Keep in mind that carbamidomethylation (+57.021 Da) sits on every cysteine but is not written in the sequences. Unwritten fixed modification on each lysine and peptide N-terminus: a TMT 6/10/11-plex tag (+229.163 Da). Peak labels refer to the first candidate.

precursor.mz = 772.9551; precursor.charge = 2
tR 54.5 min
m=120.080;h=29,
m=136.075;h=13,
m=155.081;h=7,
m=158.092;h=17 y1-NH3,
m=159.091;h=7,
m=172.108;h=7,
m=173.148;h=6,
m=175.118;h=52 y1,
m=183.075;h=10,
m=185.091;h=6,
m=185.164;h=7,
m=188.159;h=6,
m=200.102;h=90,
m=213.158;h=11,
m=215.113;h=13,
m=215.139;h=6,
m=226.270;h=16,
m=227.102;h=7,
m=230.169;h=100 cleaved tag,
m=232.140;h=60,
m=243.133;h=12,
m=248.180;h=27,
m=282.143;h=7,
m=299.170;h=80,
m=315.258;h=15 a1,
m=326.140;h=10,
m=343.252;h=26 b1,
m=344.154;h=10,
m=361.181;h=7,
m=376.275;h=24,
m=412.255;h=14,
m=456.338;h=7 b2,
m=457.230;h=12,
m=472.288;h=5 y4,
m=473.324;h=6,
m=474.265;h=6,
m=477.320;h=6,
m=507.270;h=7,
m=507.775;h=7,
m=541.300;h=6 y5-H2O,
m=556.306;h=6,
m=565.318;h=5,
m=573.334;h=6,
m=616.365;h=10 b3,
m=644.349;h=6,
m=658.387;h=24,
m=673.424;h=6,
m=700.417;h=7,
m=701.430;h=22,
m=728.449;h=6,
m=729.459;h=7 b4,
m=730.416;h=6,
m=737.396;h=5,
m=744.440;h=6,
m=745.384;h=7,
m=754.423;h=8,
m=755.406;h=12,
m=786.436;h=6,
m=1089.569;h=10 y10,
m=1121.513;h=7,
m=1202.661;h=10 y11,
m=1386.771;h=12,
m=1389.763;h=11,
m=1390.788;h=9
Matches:
  LICLVTGSPSIR - secure, 99%
Modified residues: only the fixed ones
Elemental formula: C65[13C]4H122N17[15N]O19S
Calculated monoisotopic mass: 1543.8959 Da
Precursor mass error: -0.2 ppm
Share of listed intensity explained: 27%
Organism: Homo sapiens
Precursor neutral mass: 1543.896 Da
Order not shown by the fragments: V5-S8, P9-I11

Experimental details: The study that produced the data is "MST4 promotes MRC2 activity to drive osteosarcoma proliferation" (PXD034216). The sample derives from Homo sapiens. Conditions of this sample: strain: SaOS-2; material: osteosarcoma cells; tmt mix: MST4 overexpression and empty vector control, three replicates each. Protein digestion was performed with trypsin. The measurements used Orbitrap Fusion as the mass spectrometer and HCD for fragmentation.